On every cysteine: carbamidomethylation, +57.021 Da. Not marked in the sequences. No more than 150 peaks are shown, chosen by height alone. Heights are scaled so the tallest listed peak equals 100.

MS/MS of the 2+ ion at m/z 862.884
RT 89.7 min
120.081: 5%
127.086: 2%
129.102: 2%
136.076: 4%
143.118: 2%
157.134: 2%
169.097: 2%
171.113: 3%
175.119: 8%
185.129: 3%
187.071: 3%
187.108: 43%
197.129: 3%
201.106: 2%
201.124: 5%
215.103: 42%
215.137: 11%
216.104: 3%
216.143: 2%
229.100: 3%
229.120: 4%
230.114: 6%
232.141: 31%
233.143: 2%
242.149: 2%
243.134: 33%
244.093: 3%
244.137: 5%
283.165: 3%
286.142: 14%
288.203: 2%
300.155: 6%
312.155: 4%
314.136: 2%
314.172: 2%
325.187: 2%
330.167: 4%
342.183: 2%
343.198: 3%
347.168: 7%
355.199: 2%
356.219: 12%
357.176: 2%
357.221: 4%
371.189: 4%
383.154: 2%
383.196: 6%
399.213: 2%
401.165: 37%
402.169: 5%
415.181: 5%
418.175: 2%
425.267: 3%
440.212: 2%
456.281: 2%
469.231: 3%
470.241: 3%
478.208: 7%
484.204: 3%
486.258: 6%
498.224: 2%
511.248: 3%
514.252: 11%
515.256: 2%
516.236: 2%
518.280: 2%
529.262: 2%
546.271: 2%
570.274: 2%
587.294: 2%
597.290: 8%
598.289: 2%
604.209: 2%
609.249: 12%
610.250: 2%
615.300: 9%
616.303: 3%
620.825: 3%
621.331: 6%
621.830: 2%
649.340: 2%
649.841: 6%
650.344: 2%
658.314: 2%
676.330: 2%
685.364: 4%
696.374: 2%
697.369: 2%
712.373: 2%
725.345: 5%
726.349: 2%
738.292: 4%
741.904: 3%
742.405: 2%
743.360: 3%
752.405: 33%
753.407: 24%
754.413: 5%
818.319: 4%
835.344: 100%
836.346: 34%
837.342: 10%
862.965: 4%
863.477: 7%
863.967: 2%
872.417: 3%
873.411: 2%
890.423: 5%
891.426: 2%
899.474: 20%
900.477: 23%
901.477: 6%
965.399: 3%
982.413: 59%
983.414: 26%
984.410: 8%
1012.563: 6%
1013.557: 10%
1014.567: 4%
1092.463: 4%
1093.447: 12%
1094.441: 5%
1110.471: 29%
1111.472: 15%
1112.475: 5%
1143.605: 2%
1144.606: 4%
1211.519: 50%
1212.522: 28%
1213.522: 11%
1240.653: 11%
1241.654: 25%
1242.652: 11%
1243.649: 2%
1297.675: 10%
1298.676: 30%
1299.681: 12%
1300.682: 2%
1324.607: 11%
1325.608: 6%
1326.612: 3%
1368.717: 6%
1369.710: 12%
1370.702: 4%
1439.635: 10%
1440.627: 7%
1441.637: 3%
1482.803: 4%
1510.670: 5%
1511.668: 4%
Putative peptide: DVADLTQFPEMMDGR (99%)
Modifications: none | Formula: C72H113N19O26S2 | Monoisotopic mass: 1723.7546 Da | Share of listed intensity explained: 62% | Bonds covered: 13 of 14 | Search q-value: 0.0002 | From protein: Bifunctional purine biosynthesis protein PurH (purH, A0ABX6ELY2) | Neutral mass: 1723.753 Da | Order not shown by the fragments: D1-V2
Assignments: 175.119 y1, 232.141 y2, 347.168 y3, 478.208 y4, 609.249 y5, 738.292 y6, 835.344 y7, 418.175 y7^2, 982.413 y8, 1110.471 y9, 1211.519 y10, 1324.607 y11, 1439.635 y12, 1510.670 y13, 215.103 b2, 286.142 b3, 401.165 b4, 514.252 b5, 615.300 b6, 743.360 b7, 890.423 b8, 818.319 y7-NH3, 1092.463 y9-H2O, 1093.447 y9-NH3, 383.154 b4-H2O, 597.290 b6-H2O, 725.345 b7-H2O, 872.417 b8-H2O, 187.108 a2, 486.258 a5, 143.118 int VA-CO, 171.113 int VA, 187.071 int AD, 197.129 int LT-H2O, 201.124 int DL-CO, 215.137 int LT, 229.120 int DL, 230.114 int TQ, 300.155 int ADL, 312.155 int DLT-H2O, 325.187 int LTQ-H2O, 330.167 int DLT, 343.198 int LTQ, 604.209 int PEMMD, 120.081 F immonium, 216.104 b2 iso1, 216.143 int LT iso1, 233.143 y2 iso1, 402.169 b4 iso1, 515.256 b5 iso1, 598.289 b6-H2O iso1, 610.250 y5 iso1, 616.303 b6 iso1, 726.349 b7-H2O iso1, 836.346 y7 iso1, 891.426 b8 iso1, 983.414 y8 iso1, 984.410 y8 iso2, 1094.441 y9-NH3 iso1, 1111.472 y9 iso1, 1112.475 y9 iso2, 1212.522 y10 iso1, 1213.522 y10 iso2, 1325.608 y11 iso1, 1326.612 y11 iso2, 1440.627 y12 iso1, 1441.637 y12 iso2, 1511.668 y13 iso1

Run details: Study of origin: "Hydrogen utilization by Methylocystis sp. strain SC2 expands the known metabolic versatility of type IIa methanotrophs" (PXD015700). The sample originates from Methylocystis hydrogenophila. Experimental condition: strain: SC2; material: cells. Proteins were digested with trypsin. Mass spectrometer: Q Exactive.